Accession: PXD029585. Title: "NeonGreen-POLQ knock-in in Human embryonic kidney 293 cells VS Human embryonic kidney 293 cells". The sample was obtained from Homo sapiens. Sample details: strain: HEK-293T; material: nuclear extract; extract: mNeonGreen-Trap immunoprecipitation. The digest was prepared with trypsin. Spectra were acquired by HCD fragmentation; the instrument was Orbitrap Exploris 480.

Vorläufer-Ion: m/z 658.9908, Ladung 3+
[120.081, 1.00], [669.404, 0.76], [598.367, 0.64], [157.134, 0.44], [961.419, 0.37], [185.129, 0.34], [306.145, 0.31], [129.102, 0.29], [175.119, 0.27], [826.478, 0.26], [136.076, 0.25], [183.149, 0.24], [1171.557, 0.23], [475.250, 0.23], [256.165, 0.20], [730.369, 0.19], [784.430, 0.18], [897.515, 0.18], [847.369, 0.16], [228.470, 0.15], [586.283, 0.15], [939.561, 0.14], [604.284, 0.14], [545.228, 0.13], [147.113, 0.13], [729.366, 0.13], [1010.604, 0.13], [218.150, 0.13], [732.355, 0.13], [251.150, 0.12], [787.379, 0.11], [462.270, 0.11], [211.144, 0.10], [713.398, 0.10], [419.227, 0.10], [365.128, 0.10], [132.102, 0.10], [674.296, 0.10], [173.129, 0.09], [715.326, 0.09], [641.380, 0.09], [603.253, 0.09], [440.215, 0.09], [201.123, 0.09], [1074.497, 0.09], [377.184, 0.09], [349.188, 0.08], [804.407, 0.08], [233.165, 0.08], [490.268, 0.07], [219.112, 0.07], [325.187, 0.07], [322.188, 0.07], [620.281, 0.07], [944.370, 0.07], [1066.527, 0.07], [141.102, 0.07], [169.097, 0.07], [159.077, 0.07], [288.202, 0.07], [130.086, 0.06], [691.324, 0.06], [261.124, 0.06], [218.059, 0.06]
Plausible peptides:
1. ALALNCFAPINDQEGAEAK - almost certain
Elemental formula: C85H135N23O29S | Precursor error: -0.6 ppm | Intensity explained: 42% | Bond coverage: 10 of 18 | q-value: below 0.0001 | Protein: E3 ubiquitin-protein ligase UHRF1 (UHRF1, Q96T88) | Position in protein: 507-525 | Species: Homo sapiens | Stretches of unproven order: A1-L2, L4-A8, Q13-E14, G15-E17
Interpreted peaks:
[120.081, 1.00] imm(F), [669.404, 0.76] none, [598.367, 0.64] none, [157.134, 0.44] a2, [961.419, 0.37] y9, [185.129, 0.34] b2, [306.145, 0.31] none, [129.102, 0.29] y1-H2O, [175.119, 0.27] none, [826.478, 0.26] none, [136.076, 0.25] none, [183.149, 0.24] none, [1171.557, 0.23] y11, [475.250, 0.23] y5, [256.165, 0.20] b3, [730.369, 0.19] none, [784.430, 0.18] none, [897.515, 0.18] none, [847.369, 0.16] y8, [228.470, 0.15] none, [586.283, 0.15] y11++, [939.561, 0.14] none, [604.284, 0.14] none, [545.228, 0.13] none, [147.113, 0.13] y1, [729.366, 0.13] none, [1010.604, 0.13] none, [218.150, 0.13] y2, [732.355, 0.13] y7, [251.150, 0.12] none, [787.379, 0.11] b8-NH3, [462.270, 0.11] none, [211.144, 0.10] none, [713.398, 0.10] none, [419.227, 0.10] none, [365.128, 0.10] internal-NCF, [132.102, 0.10] none, [674.296, 0.10] none, [173.129, 0.09] none, [715.326, 0.09] y7-NH3, [641.380, 0.09] none, [603.253, 0.09] none, [440.215, 0.09] internal-PIND, [201.123, 0.09] y2-NH3, [1074.497, 0.09] y10, [377.184, 0.09] none, [349.188, 0.08] none, [804.407, 0.08] b8, [233.165, 0.08] none, [490.268, 0.07] none, [219.112, 0.07] none, [325.187, 0.07] internal-PIN, [322.188, 0.07] none, [620.281, 0.07] none, [944.370, 0.07] none, [1066.527, 0.07] none, [141.102, 0.07] none, [169.097, 0.07] none, [159.077, 0.07] none, [288.202, 0.07] none, [130.086, 0.06] y1-NH3, [691.324, 0.06] none, [261.124, 0.06] none, [218.059, 0.06] none